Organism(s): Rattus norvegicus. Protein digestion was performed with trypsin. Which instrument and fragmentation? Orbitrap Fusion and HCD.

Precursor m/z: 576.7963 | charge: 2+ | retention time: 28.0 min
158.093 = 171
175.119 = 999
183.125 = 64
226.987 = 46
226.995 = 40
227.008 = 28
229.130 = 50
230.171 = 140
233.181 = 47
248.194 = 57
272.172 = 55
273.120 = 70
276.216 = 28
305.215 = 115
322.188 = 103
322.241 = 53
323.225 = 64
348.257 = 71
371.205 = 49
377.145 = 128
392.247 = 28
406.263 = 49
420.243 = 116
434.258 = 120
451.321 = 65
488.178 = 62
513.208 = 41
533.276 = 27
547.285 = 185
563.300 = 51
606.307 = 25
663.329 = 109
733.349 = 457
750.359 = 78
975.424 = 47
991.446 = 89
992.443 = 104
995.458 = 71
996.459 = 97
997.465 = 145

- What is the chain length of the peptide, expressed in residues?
  8 residues.

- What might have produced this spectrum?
  (+304.21)-DGEGSLDR
Estimated confidence: 95%
Alternative assignments: nothing close

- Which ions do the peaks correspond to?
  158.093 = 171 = y1-NH3
175.119 = 999 = y1
183.125 = 64 = ?
226.987 = 46 = ?
226.995 = 40 = ?
227.008 = 28 = ?
229.130 = 50 = ?
230.171 = 140 = ?
233.181 = 47 = ?
248.194 = 57 = ?
272.172 = 55 = ?
273.120 = 70 = y2-NH3
276.216 = 28 = ?
305.215 = 115 = cleaved tag
322.188 = 103 = ?
322.241 = 53 = ?
323.225 = 64 = ?
348.257 = 71 = ?
371.205 = 49 = ?
377.145 = 128 = ?
392.247 = 28 = a1
406.263 = 49 = ?
420.243 = 116 = b1
434.258 = 120 = ?
451.321 = 65 = ?
488.178 = 62 = ?
513.208 = 41 = ?
533.276 = 27 = ?
547.285 = 185 = y5
563.300 = 51 = ?
606.307 = 25 = b3
663.329 = 109 = b4
733.349 = 457 = y7
750.359 = 78 = b5
975.424 = 47 = ?
991.446 = 89 = ?
992.443 = 104 = ?
995.458 = 71 = ?
996.459 = 97 = ?
997.465 = 145 = ?

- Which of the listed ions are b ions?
  b1, b3, b4 and b5.

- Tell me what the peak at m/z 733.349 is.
  It is y7 at m/z 733.349: the last 7 residues (GEGSLDR), charge 1+.

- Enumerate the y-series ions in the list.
  y1, y5 and y7.

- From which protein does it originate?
  RCG51505, isoform CRA_a (Palm3, A6IYB5), residues 520 to 527 (not unique: other genes encoding it, 1).